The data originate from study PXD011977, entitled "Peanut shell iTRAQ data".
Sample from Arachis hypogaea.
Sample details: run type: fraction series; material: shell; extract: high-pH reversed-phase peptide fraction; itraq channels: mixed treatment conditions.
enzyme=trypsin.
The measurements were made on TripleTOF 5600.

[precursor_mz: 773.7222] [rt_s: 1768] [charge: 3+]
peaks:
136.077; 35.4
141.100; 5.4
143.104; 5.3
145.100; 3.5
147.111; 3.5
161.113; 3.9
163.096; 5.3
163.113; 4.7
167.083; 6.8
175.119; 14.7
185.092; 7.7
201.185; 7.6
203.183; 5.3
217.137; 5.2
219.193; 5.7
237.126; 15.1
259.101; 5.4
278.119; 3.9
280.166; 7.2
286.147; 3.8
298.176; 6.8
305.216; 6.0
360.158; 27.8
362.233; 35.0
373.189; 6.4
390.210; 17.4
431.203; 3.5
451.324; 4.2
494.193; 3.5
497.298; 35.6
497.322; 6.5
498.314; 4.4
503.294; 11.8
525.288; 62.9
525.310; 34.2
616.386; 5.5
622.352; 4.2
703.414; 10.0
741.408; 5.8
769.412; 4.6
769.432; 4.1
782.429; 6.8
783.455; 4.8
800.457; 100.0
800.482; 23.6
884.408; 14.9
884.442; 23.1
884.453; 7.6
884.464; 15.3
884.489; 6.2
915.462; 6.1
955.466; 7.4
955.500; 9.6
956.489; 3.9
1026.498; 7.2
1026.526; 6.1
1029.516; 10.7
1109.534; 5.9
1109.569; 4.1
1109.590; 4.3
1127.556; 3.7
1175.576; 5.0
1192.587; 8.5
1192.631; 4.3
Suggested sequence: [+304.2054]-GYPFDAATYNDPSIISQR
Confidence: secure, 99%
Modified residues: an iTRAQ 8-plex tag on the N-terminus; Chemical formula: C97[13C]7H155N26[15N]O33; Intensity explained: 60%; Cleavages seen: 15 of 17; From protein: TIP41-like protein (Ahy_B09g099986, A0A444XWF1); Residues: 256-273; Measured neutral mass: 2318.145 Da; Order not fixed by the main ion series: N10-D11, S16-Q17
Peak annotations: 136.08 -> immonium Y, 167.08 -> int(PS-H2O), 175.12 -> y1, 185.09 -> int(PS), 280.17 -> int(PSI-H2O), 286.15 -> y2-NH3, 298.18 -> int(PSI), 362.23 -> b1, 373.19 -> y3-NH3, 390.21 -> y3, 497.30 -> a2, 503.29 -> y4, 525.29 -> b2, 616.39 -> y5, 622.35 -> b3, 703.41 -> y6, 769.41 -> b4, 800.46 -> y7, 884.44 -> b5, 955.47 -> b6, 1026.53 -> b7, 1029.52 -> y9, 1109.57 -> b8-H2O, 1127.56 -> b8, 1175.58 -> y10-NH3, 1192.59 -> y10